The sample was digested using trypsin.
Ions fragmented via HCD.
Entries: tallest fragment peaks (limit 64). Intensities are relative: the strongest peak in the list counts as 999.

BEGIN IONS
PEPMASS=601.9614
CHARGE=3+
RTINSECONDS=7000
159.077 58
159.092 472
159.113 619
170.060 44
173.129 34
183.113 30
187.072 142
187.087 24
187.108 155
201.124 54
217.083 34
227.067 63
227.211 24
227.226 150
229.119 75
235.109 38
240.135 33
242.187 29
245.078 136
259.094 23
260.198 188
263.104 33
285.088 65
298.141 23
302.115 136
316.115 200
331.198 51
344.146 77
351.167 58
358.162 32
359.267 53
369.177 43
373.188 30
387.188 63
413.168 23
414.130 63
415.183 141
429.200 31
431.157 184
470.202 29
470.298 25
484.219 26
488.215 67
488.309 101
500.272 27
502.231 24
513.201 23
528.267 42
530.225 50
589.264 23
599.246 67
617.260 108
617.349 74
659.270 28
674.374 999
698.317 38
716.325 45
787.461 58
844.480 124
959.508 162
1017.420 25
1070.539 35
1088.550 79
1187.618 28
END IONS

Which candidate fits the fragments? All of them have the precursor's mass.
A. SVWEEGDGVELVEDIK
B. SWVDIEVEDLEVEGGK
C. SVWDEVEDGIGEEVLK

C, i.e. SVWDEVEDGIGEEVLK. A count of matched b and y ions gives 4 for A, 2 for B and 16 for C.

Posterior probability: 99%
What each peak is: 159.077 = internal GE-CO | 159.092 = immonium W | 159.113 = a2 | 187.072 = internal GE | 187.108 = b2 | 201.124 = internal EV-CO | 217.083 = internal DE-CO | 227.067 = internal DE-H2O | 229.119 = internal EV | 242.187 = y2-H2O | 245.078 = internal DE | 259.094 = internal EE | 260.198 = y2 | 302.115 = internal WD | 316.115 = internal GEE | 344.146 = internal DEV | 358.162 = internal EVE | 359.267 = y3 | 373.188 = b3 | 415.183 = internal EDGI | 429.200 = internal IGEE | 431.157 = internal WDE | 470.202 = b4-H2O | 470.298 = y4-H2O | 488.215 = b4 | 488.309 = y4 | 530.225 = internal VWDE | 589.264 = a5 | 599.246 = b5-H2O | 617.260 = b5 | 617.349 = y5 | 674.374 = y6 | 698.317 = b6-H2O | 716.325 = b6 | 787.461 = y7 | 844.480 = y8 | 959.508 = y9 | 1017.420 = b9 | 1070.539 = y10-H2O | 1088.550 = y10 | 1187.618 = y11